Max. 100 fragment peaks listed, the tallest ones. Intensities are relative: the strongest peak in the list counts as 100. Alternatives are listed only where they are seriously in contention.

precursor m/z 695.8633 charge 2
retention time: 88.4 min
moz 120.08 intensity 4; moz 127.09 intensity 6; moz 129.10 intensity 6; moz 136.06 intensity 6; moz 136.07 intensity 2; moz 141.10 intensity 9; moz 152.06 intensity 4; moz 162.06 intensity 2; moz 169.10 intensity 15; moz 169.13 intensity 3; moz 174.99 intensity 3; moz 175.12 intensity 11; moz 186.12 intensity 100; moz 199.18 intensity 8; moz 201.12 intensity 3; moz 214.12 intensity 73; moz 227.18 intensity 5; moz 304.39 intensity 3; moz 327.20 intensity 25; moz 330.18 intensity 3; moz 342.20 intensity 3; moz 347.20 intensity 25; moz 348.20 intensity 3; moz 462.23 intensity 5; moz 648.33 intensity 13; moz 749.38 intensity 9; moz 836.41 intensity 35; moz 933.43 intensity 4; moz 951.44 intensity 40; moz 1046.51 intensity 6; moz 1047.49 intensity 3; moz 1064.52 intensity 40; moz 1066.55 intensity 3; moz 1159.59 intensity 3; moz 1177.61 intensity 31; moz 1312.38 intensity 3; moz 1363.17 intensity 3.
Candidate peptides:
- NVILDSTSVDTAR, probability 99%
Mods: none; Molecular formula: C57H99N17O23; Mass error: +1.5 ppm; Intensity explained: 85%; Bond coverage: 9 of 12; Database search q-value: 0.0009
Identified fragments: 175.12 -> y1 | 347.20 -> y3 | 462.23 -> y4 | 648.33 -> y6 | 749.38 -> y7 | 836.41 -> y8 | 951.44 -> y9 | 1064.52 -> y10 | 1177.61 -> y11 | 214.12 -> b2 | 327.20 -> b3 | 330.18 -> y3-NH3 | 933.43 -> y9-H2O | 1046.51 -> y10-H2O | 1047.49 -> y10-NH3 | 1159.59 -> y11-H2O | 186.12 -> a2 | 199.18 -> internal-IL-CO | 227.18 -> internal-IL | 342.20 -> internal-ILD

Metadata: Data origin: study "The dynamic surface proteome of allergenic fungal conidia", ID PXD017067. Experimental condition: strain: CEA10; material: resting conidia. Digestion enzyme: trypsin. Spectra from Q Exactive.